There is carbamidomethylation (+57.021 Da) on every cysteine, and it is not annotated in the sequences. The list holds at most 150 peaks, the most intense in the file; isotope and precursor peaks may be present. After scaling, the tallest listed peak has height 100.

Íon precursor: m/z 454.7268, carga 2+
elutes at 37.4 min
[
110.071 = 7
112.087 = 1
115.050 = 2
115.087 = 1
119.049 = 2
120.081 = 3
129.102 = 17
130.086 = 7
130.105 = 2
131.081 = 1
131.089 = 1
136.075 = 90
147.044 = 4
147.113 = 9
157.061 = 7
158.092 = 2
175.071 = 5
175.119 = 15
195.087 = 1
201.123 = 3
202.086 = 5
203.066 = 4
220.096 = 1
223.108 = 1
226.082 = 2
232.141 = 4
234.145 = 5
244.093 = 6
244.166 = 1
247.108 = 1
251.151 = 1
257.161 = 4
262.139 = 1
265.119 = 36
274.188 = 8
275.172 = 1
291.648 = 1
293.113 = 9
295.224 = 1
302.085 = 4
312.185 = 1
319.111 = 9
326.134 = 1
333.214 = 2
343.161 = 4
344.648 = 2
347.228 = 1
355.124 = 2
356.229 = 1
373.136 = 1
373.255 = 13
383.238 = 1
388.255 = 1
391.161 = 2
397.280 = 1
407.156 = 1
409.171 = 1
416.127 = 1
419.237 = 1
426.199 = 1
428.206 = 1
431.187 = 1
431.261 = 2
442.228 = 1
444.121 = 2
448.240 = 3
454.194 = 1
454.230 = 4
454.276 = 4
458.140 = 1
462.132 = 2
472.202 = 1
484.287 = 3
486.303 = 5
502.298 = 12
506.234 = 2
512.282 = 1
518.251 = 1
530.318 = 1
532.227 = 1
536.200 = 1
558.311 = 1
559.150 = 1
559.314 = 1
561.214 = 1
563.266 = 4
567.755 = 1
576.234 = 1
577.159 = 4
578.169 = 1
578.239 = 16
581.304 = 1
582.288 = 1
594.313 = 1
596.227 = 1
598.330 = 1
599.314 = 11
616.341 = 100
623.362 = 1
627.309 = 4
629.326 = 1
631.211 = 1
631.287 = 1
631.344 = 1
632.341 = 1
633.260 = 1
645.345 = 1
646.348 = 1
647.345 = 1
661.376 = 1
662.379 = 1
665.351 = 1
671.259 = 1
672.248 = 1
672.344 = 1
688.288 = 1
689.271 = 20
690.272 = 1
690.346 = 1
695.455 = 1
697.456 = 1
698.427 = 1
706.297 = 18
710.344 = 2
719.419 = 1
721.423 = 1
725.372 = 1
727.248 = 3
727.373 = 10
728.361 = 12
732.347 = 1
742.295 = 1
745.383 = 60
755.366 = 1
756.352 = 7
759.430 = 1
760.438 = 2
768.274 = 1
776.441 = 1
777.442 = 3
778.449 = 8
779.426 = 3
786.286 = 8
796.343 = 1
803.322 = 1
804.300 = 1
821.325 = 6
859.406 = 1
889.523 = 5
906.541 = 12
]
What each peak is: 175.119: y1+ +R | 274.188: y2+ +V | 373.255: y3+ +V | 502.298: y4+ +E | 616.341: y5+ +N | 745.383: y6+ +E | 293.113: b2+ +YE | 407.156: b3+ +N | 536.200: b4+ +E | 158.092: y1-NH3+ | 257.161: y2-NH3+ | 356.229: y3-NH3+ | 484.287: y4-H2O+ | 598.330: y5-H2O+ | 599.314: y5-NH3+ | 727.373: y6-H2O+ | 728.361: y6-NH3+ | 265.119: a2+ | 226.082: internal EN-H2O | 244.093: internal EN | 343.161: internal NEV | 355.124: internal ENE-H2O | 373.136: internal ENE | 442.228: internal NEVV | 472.202: internal ENEV | 112.087: imm(R-NH3) | 136.075: imm(Y)
What it could be:
- YENEVVR, very high
PTMs: none
Theoretical neutral mass: 907.4399 Da
Mass error: -1.0 ppm
Cleavages seen: 6 of 6
Observed mass: 907.439 Da
Likely interfering peptide: KFNELGAK (2+, m/z 453.75): 147.113: y1+ | 275.172: y3+ | 388.255: y4+ | 631.344: y6+ | 632.341: b5+

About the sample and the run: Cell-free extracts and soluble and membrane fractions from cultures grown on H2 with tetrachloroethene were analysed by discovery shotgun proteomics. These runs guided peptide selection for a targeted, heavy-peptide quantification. Digested with trypsin. Instrument = Orbitrap Exploris 480.